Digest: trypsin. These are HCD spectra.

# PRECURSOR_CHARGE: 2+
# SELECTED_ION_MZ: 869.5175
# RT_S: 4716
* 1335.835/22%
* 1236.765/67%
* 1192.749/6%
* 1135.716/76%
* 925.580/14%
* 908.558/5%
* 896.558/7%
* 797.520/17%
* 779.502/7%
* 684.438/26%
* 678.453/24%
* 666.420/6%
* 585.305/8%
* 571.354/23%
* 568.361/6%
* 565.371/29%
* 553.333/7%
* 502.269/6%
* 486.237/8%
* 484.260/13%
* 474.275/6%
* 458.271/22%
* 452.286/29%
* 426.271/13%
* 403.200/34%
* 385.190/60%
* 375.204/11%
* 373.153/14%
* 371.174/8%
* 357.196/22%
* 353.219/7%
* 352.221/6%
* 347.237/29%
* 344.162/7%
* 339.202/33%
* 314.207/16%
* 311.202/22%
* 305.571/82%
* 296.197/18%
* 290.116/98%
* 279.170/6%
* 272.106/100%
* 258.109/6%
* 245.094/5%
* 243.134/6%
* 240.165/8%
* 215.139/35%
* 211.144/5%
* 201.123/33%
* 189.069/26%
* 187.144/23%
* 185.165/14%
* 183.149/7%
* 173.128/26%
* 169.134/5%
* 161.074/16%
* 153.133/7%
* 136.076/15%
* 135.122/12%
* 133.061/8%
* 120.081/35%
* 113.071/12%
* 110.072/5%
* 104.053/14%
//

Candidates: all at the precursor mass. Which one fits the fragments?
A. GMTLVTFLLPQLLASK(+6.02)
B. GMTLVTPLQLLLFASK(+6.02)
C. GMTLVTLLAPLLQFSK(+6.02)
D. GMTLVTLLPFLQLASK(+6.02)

GMTLVTPLQLLLFASK(+6.02), candidate B.

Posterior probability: 0.99
Fragment assignments:
| m/z | ion |
|---|---|
| 153.13 | y1 |
| 240.17 | y2 |
| 311.20 | y3 |
| 458.27 | y4 |
| 571.35 | y5 |
| 684.44 | y6 |
| 797.52 | y7 |
| 925.58 | y8 |
| 1135.72 | y10 |
| 568.36 | y10^2+ |
| 1236.77 | y11 |
| 1335.84 | y12 |
| 189.07 | b2 |
| 290.12 | b3 |
| 403.20 | b4 |
| 502.27 | b5 |
| 135.12 | y1-H2O |
| 908.56 | y8-NH3 |
| 272.11 | b3-H2O |
| 385.19 | b4-H2O |
| 484.26 | b5-H2O |
| 585.31 | b6-H2O |
| 161.07 | a2 |
| 375.20 | a4 |
| 474.28 | a5 |
| 173.13 | VT-CO internal |
| 183.15 | PL-CO internal |
| 187.14 | TL-CO internal |
| 201.12 | VT internal |
| 211.14 | PL internal |
| 215.14 | TL internal |
| 296.20 | TLV-H2O internal |
| 314.21 | TLV internal |
| 339.20 | PLQ internal |
| 452.29 | PLQL internal |
| 565.37 | PLQLL internal |
| 678.45 | PLQLLL internal |
| 104.05 | Imm-M |
| 120.08 | Imm-F |